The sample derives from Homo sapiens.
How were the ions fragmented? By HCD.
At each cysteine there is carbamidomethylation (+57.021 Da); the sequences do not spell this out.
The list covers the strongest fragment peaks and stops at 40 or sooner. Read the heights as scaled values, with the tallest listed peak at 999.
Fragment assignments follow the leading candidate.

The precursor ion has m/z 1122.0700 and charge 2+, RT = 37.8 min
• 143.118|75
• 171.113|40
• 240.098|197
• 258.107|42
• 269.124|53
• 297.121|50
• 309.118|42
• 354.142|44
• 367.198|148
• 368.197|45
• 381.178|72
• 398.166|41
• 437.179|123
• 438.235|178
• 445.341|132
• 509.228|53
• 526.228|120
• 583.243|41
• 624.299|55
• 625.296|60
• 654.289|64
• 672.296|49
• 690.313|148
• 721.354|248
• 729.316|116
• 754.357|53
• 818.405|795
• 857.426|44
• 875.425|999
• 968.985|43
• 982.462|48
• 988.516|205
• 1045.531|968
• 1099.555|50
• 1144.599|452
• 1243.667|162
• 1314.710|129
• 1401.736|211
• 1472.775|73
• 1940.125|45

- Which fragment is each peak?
  143.118 a2
171.113 b2
240.098 int(EQ-H2O)
258.107 int(EQ)
367.198 y3
381.178 int(PPGE)
438.235 y4
624.299 y6
625.296 b7-H2O
721.354 y7
818.405 y8
875.425 y9
982.462 b11-H2O
988.516 y10
1045.531 y11
1144.599 y12
1243.667 y13
1314.710 y14
1401.736 y15
1472.775 y16

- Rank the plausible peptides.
  AVEQGGTQASAVVGLGPPGEAGYK
Est. probability: 0.99
Close rivals: none in contention

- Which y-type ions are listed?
  y3, y4, y6, y7, y8, y9, y10, y11, y12, y13, y14, y15 and y16.

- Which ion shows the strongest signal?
  m/z 875.425 is assigned as y9, that is, the last 9 residues (GPPGEAGYK), charge 1+.

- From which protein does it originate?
  Interleukin-4 receptor subunit alpha (IL4R, P24394), residues 581 to 604.

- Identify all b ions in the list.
  b2.